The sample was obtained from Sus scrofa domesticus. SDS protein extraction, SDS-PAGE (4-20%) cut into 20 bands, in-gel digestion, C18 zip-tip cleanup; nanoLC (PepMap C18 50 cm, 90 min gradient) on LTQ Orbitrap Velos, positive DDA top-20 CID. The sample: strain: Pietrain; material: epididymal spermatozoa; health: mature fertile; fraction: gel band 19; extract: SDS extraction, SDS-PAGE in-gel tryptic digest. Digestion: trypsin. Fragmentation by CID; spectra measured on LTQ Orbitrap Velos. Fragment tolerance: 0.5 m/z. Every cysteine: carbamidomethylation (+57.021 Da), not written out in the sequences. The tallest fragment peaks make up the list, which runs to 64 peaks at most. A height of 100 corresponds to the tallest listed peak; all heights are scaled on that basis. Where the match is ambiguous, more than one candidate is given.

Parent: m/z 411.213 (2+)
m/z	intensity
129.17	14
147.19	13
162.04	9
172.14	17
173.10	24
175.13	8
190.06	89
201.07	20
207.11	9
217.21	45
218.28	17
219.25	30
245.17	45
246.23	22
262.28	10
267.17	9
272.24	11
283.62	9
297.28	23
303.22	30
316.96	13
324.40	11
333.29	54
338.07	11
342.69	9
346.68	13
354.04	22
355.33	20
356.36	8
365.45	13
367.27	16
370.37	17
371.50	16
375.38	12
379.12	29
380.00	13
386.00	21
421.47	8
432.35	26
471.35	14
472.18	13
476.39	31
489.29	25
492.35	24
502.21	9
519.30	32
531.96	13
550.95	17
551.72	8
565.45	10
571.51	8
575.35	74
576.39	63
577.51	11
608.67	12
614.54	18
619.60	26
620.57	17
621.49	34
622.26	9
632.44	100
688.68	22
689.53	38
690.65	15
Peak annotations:
y1 175.13
y2 262.28
y3 333.29
y4 432.35
y5 519.30
y6 632.44
b1 190.06
b2 303.22
b4 489.29
a1 162.04
Candidate: [Acetyl]-M[Oxidation]LSVASR
Probability: 99%
Monoisotopic mass: 820.4113 Da
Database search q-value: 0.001
Measured neutral mass: 820.411 Da